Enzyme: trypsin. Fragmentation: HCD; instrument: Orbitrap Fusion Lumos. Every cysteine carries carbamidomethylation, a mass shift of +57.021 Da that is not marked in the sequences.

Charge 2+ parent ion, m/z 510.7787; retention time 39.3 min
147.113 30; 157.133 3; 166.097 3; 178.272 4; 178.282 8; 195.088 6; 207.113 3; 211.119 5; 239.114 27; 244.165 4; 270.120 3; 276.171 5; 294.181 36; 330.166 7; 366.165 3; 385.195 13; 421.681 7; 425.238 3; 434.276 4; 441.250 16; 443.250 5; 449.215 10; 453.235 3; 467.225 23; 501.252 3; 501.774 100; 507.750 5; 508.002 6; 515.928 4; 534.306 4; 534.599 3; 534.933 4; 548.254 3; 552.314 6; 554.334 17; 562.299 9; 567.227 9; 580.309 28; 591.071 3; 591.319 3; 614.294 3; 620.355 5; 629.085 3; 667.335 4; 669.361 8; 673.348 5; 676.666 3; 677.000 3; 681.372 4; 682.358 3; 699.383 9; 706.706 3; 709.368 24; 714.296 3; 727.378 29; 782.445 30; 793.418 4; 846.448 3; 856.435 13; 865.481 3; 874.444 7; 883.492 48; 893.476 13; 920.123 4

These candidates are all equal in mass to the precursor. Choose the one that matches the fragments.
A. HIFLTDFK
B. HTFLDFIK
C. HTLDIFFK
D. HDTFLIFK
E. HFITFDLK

The answer is C, HTLDIFFK.

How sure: very strong, 99%
Peak annotations: 147.113 is y1, 294.181 is y2, 441.250 is y3, 554.334 is y4, 669.361 is y5, 782.445 is y6, 883.492 is y7, 239.114 is b2, 467.225 is b4, 580.309 is b5, 727.378 is b6, 874.444 is b7, 276.171 is y2-H2O, 865.481 is y7-H2O, 449.215 is b4-H2O, 562.299 is b5-H2O, 709.368 is b6-H2O, 856.435 is b7-H2O, 211.119 is a2, 552.314 is a5, 699.383 is a6, 846.448 is a7, 501.774 is prec-H2O++, 330.166 is int. TLD, 443.250 is int. TLDI